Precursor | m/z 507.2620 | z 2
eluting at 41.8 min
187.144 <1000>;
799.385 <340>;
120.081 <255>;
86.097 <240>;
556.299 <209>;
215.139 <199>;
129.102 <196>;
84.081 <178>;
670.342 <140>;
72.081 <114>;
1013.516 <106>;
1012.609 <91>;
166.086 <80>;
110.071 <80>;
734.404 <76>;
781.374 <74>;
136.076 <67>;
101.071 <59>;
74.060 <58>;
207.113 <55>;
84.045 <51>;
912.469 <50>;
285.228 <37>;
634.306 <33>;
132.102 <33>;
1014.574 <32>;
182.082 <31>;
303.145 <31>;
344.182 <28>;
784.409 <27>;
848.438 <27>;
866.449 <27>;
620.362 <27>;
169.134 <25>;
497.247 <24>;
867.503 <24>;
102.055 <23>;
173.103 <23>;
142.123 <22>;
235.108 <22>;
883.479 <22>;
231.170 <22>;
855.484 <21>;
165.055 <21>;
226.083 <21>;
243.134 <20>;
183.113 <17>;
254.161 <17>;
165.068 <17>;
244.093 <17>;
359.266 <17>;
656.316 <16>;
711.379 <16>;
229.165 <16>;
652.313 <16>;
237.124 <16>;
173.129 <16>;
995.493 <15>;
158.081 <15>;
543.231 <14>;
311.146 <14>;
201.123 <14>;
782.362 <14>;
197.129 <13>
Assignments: a2 187.144, y6 799.385, imm. F 120.081, imm. L/I 86.097, y4 556.299, b2 215.139, y5 670.342, p 1013.516, y1 166.086, imm. H 110.071, y6-H2O 781.374, a1 74.060, imm. E-H2O 84.045, y7 912.469, y2 303.145, b3 344.182, b7 848.438, ENPR internal 497.247, imm. E 102.055, EN-H2O internal 226.083, IE internal 243.134, PR internal 254.161, EN internal 244.093, b6 711.379, y6-NH3 782.362, b2-H2O 197.129
Top candidate: TIENPRHF (0.99)
Modified residues: none | Monoisotopic mass: 1012.5090 Da | Cleavages seen: 6 of 7 | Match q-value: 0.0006 | Organism: Homo sapiens
Probable co-eluting peptide: FSNGHIKVL, 2+, precursor 507.79. Ions: y1 132.102, y2 231.170, b2 235.108, y3 359.266, b5 543.231, b6 656.316, b7 784.409, y8 867.503, b8 883.479

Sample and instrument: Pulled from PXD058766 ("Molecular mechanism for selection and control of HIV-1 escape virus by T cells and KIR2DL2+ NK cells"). Species listed for the study: Homo sapiens and Human immunodeficiency virus 1. Recorded for this sample: strain: CD4.221-C*12:02; material: B lymphoblastoid cells; treatment: HIV-1 NL4-3 PolV472A infection; genotype: virus Pol V472A mutant; time: 3 days post infection; extract: HLA class I peptides (W6/32 immunoprecipitation); fraction: even fraction pool. No protease step here; the peptides were measured undigested. The data come from Q Exactive HF.